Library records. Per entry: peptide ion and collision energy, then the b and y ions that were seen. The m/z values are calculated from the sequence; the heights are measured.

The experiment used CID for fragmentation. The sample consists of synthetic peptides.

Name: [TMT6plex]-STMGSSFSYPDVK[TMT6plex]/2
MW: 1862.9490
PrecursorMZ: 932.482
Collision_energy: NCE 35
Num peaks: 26
317.202 40 b1
376.276 250 y1
418.250 70 b2
475.344 999 y2
542.797 10 y7(2+)
549.290 100 b3
590.371 50 y3
606.312 80 b4
629.829 20 y9(2+)
658.340 10 y10(2+)
687.424 589 y4
693.344 120 b5
780.376 150 b6
850.487 150 y5
937.519 10 y6
1014.476 230 b8
1084.588 100 y7
1171.620 90 y8
1177.540 320 b9
1258.652 50 y9
1274.592 10 b10
1315.673 130 y10
1389.619 759 b11
1446.714 60 y11
1488.688 120 b12
1547.761 30 y12

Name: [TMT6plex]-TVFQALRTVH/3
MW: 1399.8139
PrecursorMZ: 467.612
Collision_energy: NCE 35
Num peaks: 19
156.077 100 y1
313.193 10 y5(2+)
331.218 10 b1
348.711 20 y6(2+)
356.193 10 y3
412.741 30 y7(2+)
430.286 110 b2
486.275 10 y8(2+)
512.294 30 y4
523.321 50 b7(2+)
535.809 10 y9(2+)
573.845 220 b8(2+)
577.355 100 b3
623.379 999 b9(2+)
625.378 90 y5
696.415 100 y6
705.413 30 b4
776.450 20 b5
824.474 10 y7

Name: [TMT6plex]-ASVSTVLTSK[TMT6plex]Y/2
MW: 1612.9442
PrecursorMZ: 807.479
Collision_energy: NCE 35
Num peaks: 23
301.207 170 b1
388.239 290 b2
470.289 30 y6(2+)
487.308 280 b3
539.339 200 y2
564.329 10 y8(2+)
574.340 220 b4
613.863 30 y9(2+)
626.371 420 y3
657.379 190 y10(2+)
675.387 320 b5
716.942 999 b10(2+)
727.419 599 y4
774.456 679 b6
840.503 759 y5
887.540 480 b7
939.571 310 y6
988.588 240 b8
1040.619 330 y7
1075.620 50 b9
1127.651 679 y8
1226.719 170 y9
1313.751 300 y10